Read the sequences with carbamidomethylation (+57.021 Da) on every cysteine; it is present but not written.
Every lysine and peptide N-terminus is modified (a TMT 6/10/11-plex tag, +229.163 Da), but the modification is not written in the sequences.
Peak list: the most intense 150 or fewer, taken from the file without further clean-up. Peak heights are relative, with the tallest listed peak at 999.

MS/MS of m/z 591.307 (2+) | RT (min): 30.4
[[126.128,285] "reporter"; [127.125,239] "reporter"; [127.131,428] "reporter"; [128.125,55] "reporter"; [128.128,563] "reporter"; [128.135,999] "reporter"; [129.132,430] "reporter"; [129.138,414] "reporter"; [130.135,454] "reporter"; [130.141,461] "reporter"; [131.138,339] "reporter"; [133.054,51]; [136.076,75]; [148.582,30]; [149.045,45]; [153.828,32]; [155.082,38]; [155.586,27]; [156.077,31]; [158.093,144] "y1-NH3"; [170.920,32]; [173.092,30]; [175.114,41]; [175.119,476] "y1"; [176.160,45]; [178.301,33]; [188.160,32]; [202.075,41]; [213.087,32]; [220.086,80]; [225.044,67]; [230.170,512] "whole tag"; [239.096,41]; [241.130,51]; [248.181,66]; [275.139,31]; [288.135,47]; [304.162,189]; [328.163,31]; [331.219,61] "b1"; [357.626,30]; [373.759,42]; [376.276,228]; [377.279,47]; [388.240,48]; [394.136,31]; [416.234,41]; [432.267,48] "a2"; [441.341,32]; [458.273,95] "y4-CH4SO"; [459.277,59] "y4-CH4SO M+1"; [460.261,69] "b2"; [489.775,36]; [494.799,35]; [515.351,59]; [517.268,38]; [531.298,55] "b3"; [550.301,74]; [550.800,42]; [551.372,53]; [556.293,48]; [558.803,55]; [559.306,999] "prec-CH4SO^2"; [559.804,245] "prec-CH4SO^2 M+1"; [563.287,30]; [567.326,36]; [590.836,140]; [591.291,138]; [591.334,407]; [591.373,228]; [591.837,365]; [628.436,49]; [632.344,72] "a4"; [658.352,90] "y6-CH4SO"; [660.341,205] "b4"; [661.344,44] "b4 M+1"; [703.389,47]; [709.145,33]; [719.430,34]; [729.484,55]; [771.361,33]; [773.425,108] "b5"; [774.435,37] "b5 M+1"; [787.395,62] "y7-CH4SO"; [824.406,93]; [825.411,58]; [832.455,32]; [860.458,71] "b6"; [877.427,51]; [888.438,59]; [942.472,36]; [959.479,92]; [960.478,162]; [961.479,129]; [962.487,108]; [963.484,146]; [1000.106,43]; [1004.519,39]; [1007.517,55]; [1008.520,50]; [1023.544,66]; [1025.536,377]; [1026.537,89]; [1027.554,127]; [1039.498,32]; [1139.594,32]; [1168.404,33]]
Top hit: TEAELSM(ox)R
P(correct): 0.99
Cleavages seen: 7 of 7; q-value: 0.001; Protein match: SRC kinase signaling inhibitor 1 (Srcin1, A0A571BG39); Protein positions: 690-697; Precursor neutral mass: 1180.599 Da; Residues whose order the peaks leave open: none

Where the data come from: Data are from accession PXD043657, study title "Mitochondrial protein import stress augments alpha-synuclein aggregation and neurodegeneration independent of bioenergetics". Species of origin: Mus musculus. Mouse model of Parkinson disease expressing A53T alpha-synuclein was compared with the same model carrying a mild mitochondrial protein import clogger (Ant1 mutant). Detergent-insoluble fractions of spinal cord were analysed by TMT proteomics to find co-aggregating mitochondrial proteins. The sample: material: spinal cord, Triton X-100 insoluble fraction; extract: 0.5% Triton X-100 insoluble fraction. Proteolytic enzyme: trypsin. The measurements were made on Orbitrap Fusion Lumos.